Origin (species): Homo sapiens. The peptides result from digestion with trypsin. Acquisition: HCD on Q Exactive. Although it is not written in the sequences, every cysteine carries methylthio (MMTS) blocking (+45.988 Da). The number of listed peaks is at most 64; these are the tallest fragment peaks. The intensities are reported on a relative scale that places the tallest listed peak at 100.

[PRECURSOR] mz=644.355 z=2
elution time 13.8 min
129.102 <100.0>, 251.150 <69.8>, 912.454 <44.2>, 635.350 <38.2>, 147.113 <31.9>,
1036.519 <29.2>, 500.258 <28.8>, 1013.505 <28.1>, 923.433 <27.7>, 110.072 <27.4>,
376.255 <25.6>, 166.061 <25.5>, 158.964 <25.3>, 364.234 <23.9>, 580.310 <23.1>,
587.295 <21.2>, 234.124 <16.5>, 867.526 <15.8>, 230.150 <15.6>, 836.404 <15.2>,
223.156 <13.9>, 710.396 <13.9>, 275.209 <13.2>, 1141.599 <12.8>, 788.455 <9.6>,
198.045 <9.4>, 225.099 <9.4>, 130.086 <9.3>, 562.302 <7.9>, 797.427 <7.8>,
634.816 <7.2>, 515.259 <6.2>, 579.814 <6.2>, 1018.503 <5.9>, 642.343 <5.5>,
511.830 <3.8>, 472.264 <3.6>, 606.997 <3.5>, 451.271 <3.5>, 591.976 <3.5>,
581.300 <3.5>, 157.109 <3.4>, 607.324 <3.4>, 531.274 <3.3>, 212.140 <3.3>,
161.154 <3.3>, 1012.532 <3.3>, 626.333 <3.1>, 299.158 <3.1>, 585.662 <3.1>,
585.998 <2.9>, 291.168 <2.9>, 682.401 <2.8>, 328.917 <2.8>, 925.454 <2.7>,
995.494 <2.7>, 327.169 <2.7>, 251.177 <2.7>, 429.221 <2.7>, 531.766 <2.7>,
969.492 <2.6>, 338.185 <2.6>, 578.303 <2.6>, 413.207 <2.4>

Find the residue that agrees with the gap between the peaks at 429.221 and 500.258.
A residue mass of 71.037, that of alanine (A), matches the observed gap of 71.037.

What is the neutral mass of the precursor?
A neutral mass of 1286.695 Da follows from (m/z − 1.00728) × 2.

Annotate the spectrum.
y1-H2O 129.102 | b9 912.454 | prec-H2O++ 635.350 | y1 147.113 | b5 500.258 | b10 1013.505 | y3 376.255 | b7 710.396 | y2 275.209 | b11 1141.599 | y7 788.455 | y1-NH3 130.086 | b11-H2O++ 562.302 | b8 797.427 | internal PLSN(deam)TK 642.343 | a5 472.264 | b6++ 299.158 | a7 682.401 | b10-H2O 995.494 | b4 429.221 | internal PLSN(deam) 413.207

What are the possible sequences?
#1 RSNAAPLSN(deam)TKK | 99%

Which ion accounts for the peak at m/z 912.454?
The peak at m/z 912.454 is the ion b9, which here means the first 9 residues (RSNAAPLSN), charge 1+.

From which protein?
PHD finger protein 3 (PHF3, Q92576), residues 149 to 160.

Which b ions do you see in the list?
b4, b5, b6, b7, b8, b9, b10 and b11.

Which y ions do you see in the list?
y1, y2, y3 and y7.